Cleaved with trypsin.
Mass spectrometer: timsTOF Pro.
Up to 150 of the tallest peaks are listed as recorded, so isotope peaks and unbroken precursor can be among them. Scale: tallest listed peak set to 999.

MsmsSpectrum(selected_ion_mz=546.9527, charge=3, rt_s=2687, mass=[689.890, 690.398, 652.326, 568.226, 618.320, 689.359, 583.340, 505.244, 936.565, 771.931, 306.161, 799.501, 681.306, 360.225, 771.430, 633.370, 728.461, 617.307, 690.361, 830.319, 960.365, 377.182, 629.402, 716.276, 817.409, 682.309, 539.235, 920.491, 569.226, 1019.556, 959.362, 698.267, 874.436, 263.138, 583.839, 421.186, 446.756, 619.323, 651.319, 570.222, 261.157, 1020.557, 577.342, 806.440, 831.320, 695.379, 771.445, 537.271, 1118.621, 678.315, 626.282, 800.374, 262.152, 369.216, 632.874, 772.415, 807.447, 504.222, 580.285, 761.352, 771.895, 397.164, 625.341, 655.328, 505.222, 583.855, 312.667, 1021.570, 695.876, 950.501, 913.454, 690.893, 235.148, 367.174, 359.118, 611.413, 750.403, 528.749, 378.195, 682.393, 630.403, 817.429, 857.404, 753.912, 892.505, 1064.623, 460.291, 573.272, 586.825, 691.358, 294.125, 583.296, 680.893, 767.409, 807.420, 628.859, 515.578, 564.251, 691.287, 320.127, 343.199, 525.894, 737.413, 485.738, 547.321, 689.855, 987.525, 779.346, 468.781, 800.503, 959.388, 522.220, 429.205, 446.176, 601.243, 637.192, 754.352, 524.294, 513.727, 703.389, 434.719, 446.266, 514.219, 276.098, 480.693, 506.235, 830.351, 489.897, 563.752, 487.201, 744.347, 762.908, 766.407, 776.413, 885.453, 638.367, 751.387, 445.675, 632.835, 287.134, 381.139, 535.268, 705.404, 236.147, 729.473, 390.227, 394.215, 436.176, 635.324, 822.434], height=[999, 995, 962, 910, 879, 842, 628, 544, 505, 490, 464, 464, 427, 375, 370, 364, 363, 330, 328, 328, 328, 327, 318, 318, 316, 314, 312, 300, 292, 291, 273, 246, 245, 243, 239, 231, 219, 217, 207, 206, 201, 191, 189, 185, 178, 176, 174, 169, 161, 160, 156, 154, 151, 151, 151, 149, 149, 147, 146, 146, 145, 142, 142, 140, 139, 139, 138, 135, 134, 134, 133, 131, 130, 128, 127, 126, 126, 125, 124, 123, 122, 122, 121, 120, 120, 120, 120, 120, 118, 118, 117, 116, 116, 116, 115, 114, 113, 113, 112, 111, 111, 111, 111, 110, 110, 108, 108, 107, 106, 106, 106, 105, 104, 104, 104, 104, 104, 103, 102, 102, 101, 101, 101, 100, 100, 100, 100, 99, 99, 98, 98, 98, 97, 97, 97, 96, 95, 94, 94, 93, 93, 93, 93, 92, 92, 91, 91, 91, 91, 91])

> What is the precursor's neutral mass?
Neutral mass = 3 × (m/z − 1.00728) = 1637.836 Da.

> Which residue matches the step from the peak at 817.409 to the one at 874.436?
The gap is 57.027, which matches glycine (G), residue mass 57.021.

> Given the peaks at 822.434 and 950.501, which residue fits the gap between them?
The residue mass of glutamine (Q) is 128.059, which matches the gap of 128.067.

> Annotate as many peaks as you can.
262.152 (y(2) +SR), 377.182 (y(3) +D), 505.244 (y(4) +Q), 618.320 (y(5) +L), 689.359 (y(6) +A), 817.409 (y(7) +Q), 874.436 (y(8) +G), 987.525 (y(9) +L), 397.164 (b(3) +MHQ), 539.235 (b(5) +AA), 652.326 (b(6) +L), 822.434 (b(8) +LG), 950.501 (b(9) +Q), 800.374 (y(7)-NH3), 857.404 (y(8)-NH3), 429.205 (y(8)-NH3++), 522.220 (b(5)-NH3), 619.323 (y(5) M+1), 690.361 (y(6) M+1)

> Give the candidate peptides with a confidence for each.
1. MHQAALLGQALQDSR (0.99)

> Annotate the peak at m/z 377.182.
m/z 377.182 = y(3); the last 3 residues (DSR), charge 1+.

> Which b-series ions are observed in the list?
b3, b5, b6, b8 and b9.

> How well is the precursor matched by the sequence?
Theoretical m/z 546.9509; mass error +3.4 ppm.